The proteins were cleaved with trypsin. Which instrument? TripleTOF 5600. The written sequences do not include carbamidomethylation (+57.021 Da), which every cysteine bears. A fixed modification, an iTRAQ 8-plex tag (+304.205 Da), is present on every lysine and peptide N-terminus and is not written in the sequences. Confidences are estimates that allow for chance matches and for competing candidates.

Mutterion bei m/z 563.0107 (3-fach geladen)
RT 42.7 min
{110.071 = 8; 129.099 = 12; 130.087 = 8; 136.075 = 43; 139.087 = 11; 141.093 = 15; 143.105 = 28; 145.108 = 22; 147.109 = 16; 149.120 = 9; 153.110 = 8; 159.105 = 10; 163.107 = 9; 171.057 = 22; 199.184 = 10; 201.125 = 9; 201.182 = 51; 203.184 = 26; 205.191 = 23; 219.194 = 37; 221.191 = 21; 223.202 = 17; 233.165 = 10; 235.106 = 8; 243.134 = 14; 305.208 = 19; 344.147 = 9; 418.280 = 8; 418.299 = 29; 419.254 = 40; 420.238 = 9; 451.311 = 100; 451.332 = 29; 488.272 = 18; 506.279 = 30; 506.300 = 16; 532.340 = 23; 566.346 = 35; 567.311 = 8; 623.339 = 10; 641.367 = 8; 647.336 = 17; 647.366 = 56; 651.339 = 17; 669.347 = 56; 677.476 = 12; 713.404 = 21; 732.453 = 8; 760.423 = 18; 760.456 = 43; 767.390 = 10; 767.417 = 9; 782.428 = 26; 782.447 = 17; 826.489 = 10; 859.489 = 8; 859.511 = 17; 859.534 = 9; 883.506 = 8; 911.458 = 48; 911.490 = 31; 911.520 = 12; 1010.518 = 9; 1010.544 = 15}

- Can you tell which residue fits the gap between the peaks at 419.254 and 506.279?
  With a residue mass of 87.032, serine (S) matches the gap of 87.025.

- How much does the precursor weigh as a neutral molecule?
  1686.010 Da, the result of (m/z minus 1.00728) times 3.

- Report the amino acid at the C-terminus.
  K (lysine).

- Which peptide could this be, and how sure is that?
  1. NSYLEVLLK | 99%

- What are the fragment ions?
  {"imm. Y": 136.075, "tag ion": 305.208, "b1": 419.254, "y1": 451.311, "b2-H2O": 488.272, "b2": 506.279, "a3": 641.367, "b3-H2O": 651.339, "b3": 669.347, "y3": 677.476, "b4": 782.428, "b5": 911.490, "b6": 1010.544}

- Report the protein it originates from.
  Protein disulfide-isomerase A6 (PDIA6, A0ABI7X3W3), residues 314 to 322.

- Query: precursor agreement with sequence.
  The theoretical m/z is 563.0132, which gives an error of -4.4 ppm.